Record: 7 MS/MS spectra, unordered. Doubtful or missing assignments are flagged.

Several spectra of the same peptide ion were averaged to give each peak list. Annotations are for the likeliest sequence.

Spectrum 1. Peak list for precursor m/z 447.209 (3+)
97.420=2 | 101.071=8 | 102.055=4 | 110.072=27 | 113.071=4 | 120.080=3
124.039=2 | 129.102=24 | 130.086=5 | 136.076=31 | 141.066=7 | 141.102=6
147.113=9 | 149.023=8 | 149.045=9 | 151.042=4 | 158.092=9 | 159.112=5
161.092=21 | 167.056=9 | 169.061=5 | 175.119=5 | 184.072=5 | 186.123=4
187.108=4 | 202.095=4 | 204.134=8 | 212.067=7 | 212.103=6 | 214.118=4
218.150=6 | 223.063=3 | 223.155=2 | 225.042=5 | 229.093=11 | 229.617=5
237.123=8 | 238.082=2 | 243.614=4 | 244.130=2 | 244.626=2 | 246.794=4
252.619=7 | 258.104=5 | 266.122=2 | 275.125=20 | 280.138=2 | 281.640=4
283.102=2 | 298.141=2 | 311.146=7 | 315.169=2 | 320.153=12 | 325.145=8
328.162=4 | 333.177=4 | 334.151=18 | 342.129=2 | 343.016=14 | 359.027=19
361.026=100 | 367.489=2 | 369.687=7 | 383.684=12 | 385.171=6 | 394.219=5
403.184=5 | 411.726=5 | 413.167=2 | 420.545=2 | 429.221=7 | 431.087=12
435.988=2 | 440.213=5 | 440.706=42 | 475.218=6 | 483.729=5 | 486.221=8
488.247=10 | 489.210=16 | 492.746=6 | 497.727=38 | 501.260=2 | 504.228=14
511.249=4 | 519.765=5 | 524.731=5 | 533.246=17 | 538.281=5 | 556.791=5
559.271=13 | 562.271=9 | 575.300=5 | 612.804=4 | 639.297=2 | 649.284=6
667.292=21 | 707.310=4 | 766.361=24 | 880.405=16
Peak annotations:
101.071	Imm-Q
110.072	Imm-H
136.076	Imm-Y
161.092	y2
186.123	int. VN-CO
202.095	b3++
214.118	int. VN
229.093	int. NN
243.614	b4-H2O++
252.619	b4++
266.122	int. HQ
275.125	b2
325.145	b5-H2O++
328.162	y4-H2O
334.151	b5++
383.684	b6++
385.171	b3-H2O
403.184	b3
440.706	b7++
486.221	b4-H2O
489.210	b8-NH3++
497.727	b8++
504.228	b4
524.731	b9-NH3++
533.246	b9++
639.297	a5
649.284	b5-H2O
667.292	b5
766.361	b6
880.405	b7
Peptide candidates: {"HHQTYVNNANAA": "secure, 99%"}
Elemental formula: C56H82N20O19 | Calculated monoisotopic mass: 1338.6065 Da | Matched intensity: 45% | Organism: Escherichia coli

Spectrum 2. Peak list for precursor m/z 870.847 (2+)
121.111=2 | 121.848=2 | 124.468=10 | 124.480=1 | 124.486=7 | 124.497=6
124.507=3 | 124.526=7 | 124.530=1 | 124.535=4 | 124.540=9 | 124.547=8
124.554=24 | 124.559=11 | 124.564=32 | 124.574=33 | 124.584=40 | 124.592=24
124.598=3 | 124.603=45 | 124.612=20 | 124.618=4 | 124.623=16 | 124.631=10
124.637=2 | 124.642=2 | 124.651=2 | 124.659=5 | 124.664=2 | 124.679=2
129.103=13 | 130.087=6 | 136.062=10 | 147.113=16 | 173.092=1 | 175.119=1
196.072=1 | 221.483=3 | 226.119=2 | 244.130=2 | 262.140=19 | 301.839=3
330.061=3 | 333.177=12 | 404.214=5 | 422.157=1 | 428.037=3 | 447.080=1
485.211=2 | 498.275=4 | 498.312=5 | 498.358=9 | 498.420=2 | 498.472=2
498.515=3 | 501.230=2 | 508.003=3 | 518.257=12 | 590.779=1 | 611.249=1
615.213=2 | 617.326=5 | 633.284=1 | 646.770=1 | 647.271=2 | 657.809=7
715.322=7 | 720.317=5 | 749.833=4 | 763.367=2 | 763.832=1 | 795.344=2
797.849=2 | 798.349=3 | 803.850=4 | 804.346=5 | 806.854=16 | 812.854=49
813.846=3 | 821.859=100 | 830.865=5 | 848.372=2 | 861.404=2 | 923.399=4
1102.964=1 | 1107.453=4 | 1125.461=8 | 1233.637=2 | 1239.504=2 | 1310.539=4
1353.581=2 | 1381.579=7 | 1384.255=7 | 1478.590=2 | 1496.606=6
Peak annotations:
129.103	y1-H2O
130.087	y1-NH3
147.113	y1
244.130	y2-H2O
262.140	y2
333.177	y3
404.214	y4
485.211	b5-H3PO4
501.230	y5-NH3
518.257	y5
633.284	y6
657.809	y11++
715.322	y12++
720.317	y7
749.833	y13-H3PO4++
795.344	b7-H3PO4
821.859	p-H3PO4++
848.372	y8
923.399	b8-H3PO4
1125.461	b10-H3PO4
1239.504	b11-H3PO4
1310.539	b12-H3PO4
1381.579	b13-H3PO4
1496.606	b14-H3PO4
Peptide candidates: {"GSS(ph)DRYFQSDNAADK": "probable, 95%"}
Elemental formula: C68H102N21O31P | Calculated monoisotopic mass: 1739.6788 Da | Matched intensity: 33% | Organism: Escherichia coli

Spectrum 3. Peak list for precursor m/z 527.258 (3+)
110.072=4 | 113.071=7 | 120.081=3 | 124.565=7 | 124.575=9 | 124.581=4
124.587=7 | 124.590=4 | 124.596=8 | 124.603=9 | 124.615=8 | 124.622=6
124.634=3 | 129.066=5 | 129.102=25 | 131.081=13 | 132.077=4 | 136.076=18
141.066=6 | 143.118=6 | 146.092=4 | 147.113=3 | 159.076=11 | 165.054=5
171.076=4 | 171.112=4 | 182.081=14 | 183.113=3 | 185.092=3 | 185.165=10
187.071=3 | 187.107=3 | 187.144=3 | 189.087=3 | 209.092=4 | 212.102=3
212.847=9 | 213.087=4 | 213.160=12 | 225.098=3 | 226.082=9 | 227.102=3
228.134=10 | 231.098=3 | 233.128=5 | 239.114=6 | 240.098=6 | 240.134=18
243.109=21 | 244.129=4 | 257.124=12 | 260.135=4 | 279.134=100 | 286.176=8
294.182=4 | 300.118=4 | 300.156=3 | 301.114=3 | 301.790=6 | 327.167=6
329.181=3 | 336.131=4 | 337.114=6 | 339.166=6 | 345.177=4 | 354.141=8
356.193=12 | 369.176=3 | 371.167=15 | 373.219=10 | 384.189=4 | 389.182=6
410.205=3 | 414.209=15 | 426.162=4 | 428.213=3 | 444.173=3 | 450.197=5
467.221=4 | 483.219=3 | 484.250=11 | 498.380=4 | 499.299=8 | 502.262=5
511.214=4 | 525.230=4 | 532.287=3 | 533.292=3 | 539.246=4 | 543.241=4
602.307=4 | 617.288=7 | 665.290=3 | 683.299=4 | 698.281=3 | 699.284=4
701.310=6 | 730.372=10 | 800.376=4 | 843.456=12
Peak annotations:
131.081	a2
136.076	Imm-Y
141.066	b2-H2O
159.076	b2
182.081	y1
240.134	b3-H2O
244.129	int. SGV
279.134	y2
327.167	b4-H2O
345.177	b4
356.193	int. LNQ
371.167	int. NQQ
389.182	y3-H2O
428.213	b5-H2O
484.250	int. LNQQ
701.310	b8-H2O
800.376	b9-H2O
Peptide candidates: {"GTVSTESGVLNQQPY": "probable, 90%"}
Elemental formula: C67H106N18O26 | Calculated monoisotopic mass: 1578.7526 Da | Matched intensity: 34% | Organism: Escherichia coli

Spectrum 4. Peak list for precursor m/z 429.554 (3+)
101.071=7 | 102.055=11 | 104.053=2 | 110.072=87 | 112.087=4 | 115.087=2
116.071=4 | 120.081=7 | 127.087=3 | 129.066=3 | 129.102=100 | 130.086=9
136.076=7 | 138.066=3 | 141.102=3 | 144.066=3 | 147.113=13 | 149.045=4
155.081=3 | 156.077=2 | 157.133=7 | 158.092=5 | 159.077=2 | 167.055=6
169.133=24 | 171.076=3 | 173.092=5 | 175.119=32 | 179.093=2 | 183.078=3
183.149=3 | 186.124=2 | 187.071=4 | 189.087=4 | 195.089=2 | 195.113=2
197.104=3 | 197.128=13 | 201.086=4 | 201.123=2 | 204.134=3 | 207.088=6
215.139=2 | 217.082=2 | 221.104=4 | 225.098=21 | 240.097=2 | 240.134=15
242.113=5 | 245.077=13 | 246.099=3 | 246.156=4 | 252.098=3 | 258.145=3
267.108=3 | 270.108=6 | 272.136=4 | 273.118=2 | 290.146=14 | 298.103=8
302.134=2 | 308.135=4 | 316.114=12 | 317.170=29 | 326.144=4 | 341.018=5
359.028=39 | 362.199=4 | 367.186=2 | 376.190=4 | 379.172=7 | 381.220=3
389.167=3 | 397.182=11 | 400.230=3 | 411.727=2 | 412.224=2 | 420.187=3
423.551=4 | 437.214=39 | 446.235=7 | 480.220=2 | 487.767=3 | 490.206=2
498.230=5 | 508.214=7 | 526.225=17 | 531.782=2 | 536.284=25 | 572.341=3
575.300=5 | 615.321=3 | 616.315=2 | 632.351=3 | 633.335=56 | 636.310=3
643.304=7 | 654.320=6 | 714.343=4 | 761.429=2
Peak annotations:
102.055	Imm-E
110.072	Imm-H
112.087	Imm-R-NH3
120.081	Imm-F
155.081	int. TA-H2O
158.092	y1-NH3
169.133	int. PV-CO
171.076	int. ST-H2O
173.092	int. TA
175.119	y1
183.078	int. AE-H2O
189.087	int. ST
197.104	a2
197.128	int. PV
201.086	int. AE
207.088	b2-H2O
225.098	b2
240.134	int. EK-H2O
258.145	int. EK
272.136	y2-H2O
273.118	y2-NH3
290.146	y2
302.134	int. TAE
308.135	b3-H2O
317.170	y5++
326.144	b3
367.186	b7-H2O++
376.190	b7++
379.172	b4-H2O
381.220	y6++
389.167	int. STAE
397.182	b4
420.187	y3-NH3
423.551	p-H2O+++
437.214	y3
498.230	a5
508.214	b5-H2O
526.225	b5
531.782	y9++
536.284	y4
575.300	y10++
616.315	y5-NH3
633.335	y5
636.310	b6-H2O
654.320	b6
761.429	y6
Peptide candidates: {"HSTAEKPVFN(deam)R": "secure, 99%"}
Elemental formula: C56H87N17O18 | Calculated monoisotopic mass: 1285.6415 Da | Matched intensity: 59% | Organism: Escherichia coli

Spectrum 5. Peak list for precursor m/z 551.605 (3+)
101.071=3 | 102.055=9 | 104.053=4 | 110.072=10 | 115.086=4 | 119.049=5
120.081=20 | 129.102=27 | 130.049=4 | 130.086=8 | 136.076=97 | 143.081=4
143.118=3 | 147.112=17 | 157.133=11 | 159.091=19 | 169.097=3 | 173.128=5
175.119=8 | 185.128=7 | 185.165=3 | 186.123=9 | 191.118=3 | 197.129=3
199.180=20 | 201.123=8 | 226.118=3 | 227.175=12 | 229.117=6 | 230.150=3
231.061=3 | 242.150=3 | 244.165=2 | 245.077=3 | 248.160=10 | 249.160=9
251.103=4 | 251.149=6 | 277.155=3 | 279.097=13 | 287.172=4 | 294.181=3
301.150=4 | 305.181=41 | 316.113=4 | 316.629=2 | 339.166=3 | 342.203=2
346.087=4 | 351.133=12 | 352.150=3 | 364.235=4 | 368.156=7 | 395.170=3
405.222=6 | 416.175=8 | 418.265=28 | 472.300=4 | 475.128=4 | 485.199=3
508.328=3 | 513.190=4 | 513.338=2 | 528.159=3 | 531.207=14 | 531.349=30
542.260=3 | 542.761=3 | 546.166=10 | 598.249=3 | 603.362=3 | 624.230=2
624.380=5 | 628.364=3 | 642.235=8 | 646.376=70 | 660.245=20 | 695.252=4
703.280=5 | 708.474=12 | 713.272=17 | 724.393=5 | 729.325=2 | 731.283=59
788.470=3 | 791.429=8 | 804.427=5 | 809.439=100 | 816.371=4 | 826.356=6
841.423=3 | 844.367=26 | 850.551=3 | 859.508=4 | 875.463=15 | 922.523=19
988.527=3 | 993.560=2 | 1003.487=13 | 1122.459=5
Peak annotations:
102.055	Imm-E
129.102	y1-H2O
130.086	y1-NH3
136.076	Imm-Y
147.112	y1
157.133	int. AL-CO
169.097	b2-NH3
185.128	int. AL
186.123	b2
199.180	int. LL-CO
201.123	y4-NH3++
227.175	int. LL
229.117	int. DL
230.150	y2-H2O
231.061	int. DD
245.077	int. DE
248.160	y2
249.160	int. LY-CO
251.103	int. YD-CO
277.155	int. LY
279.097	int. YD
287.172	y3-H2O
301.150	b3
305.181	y3
316.113	int. DEA
342.203	int. DLL
346.087	int. DDD
405.222	y7++
416.175	b4
418.265	y4
475.128	int. DDDE
513.190	b5-H2O
513.338	y5-H2O
531.207	b5
531.349	y5
628.364	y6-H2O
642.235	b6-H2O
646.376	y6
660.245	b6
703.280	a7
713.272	b7-H2O
731.283	b7
791.429	y7-H2O
809.439	y7
816.371	a8
826.356	b8-H2O
844.367	b8
922.523	y8
993.560	y9
1122.459	b10
Peptide candidates: {"GKDDDEALYDLLGTK": "secure, 99%"}
Elemental formula: C71H113N17O28 | Calculated monoisotopic mass: 1651.7941 Da | Matched intensity: 75%

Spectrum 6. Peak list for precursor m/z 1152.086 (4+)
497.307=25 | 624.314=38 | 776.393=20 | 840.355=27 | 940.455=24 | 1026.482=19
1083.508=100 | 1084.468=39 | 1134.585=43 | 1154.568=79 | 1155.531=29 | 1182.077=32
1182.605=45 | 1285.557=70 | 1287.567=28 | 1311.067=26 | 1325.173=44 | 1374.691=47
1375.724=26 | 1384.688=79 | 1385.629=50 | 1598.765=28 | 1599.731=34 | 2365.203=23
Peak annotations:
497.307	b5
624.314	y5
840.355	y7
940.455	b9-NH3
1026.482	y9
1083.508	y10
1154.568	y11
1182.077	y22++
1285.557	y12
1384.688	y13
1598.765	y15
Peptide candidates: {"GVLNLQSNMPDTKPGLYEPTSPPIITDKTIVMAGSVTDNFSTR": "uncertain, 60%"}

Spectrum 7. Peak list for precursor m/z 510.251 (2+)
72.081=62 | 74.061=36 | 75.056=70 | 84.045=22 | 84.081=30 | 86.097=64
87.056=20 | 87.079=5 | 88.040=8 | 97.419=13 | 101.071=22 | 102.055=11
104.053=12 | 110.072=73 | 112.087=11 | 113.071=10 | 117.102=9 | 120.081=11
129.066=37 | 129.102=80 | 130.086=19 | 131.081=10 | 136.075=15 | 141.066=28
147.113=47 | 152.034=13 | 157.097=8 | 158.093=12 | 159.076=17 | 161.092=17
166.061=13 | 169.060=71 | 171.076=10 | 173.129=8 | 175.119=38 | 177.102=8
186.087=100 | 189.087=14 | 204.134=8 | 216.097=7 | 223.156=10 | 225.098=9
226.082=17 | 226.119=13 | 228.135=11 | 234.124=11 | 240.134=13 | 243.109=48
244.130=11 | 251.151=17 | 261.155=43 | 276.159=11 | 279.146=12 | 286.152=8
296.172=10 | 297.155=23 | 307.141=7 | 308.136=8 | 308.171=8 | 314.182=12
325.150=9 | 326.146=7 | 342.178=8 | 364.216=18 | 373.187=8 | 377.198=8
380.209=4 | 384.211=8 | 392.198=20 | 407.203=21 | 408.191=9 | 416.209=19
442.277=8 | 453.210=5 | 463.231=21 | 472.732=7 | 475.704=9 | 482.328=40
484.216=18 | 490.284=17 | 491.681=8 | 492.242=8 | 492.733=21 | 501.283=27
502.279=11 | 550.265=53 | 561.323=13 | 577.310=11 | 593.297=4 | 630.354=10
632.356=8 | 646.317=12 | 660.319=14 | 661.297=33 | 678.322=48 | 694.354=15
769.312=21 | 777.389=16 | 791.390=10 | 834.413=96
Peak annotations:
72.081	Imm-V
84.045	Imm-Q-NH3
84.081	Imm-K-NH3
87.056	Imm-N
101.071	Imm-Q
104.053	Imm-M
129.102	y1-H2O
130.086	y1-NH3
147.113	y1
158.093	a2
169.060	b2-NH3
186.087	b2
225.098	b3-H2O
226.082	b3-NH3
243.109	b3
244.130	y2-NH3
261.155	y2
314.182	a4
325.150	b4-NH3
342.178	b4
392.198	y3
453.210	b5-NH3
463.231	y4
472.732	y9-H2O++
550.265	y5
660.319	y6-H2O
661.297	y6-NH3
678.322	y6
777.389	y7
834.413	y8
Peptide candidates: {"GQGVQSAMNK": "secure, 99%"}
Elemental formula: C40H70N14O15S | Calculated monoisotopic mass: 1018.4866 Da | Matched intensity: 47% | Organism: Escherichia coli

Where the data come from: The sample is from Escherichia coli. Fragmented using HCD.